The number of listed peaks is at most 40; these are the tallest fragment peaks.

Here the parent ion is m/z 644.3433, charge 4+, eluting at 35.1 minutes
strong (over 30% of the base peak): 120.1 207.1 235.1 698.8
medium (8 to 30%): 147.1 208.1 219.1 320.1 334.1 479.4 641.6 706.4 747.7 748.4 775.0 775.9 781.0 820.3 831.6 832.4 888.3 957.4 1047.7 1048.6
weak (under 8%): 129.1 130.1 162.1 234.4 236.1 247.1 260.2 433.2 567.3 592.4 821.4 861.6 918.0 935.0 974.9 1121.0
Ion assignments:
147.1	y1
260.2	y2
820.3	y7
957.4	y8
479.4	y8^2+
706.4	y12^2+
775.0	y13^2+
831.6	y14^2+
888.3	y15^2+
592.4	y15^3+
641.6	y16^3+
1047.7	y18^2+
698.8	y18^3+
1121.0	y19^2+
747.7	y19^3+
781.0	y20^3+
235.1	b2
334.1	b3
129.1	y1-H2O
207.1	a2
120.1	F immonium
821.4	y7 isotope
Putative peptide: SFVFGDFLLHVQNIHFENGLLK [very strong, 99%]
PTMs: none; Formula: C123H180N30O31; Monoisotopic mass: 2573.3431 Da; Precursor error: +0.4 ppm; Matched intensity: 72%; Cleavages seen: 12 of 21; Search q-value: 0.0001; Protein match: LD35215p (Dmel\CG2129, Q9W3J4)

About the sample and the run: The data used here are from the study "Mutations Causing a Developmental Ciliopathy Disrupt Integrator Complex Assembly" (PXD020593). Species listed for the study: Drosophila melanogaster and Homo sapiens. Conditions of this sample: strain: S2. Proteolytic enzyme: trypsin. The mass spectrometer used for acquisition was Orbitrap Fusion. Expect fragment mass errors of up to 0.5 m/z.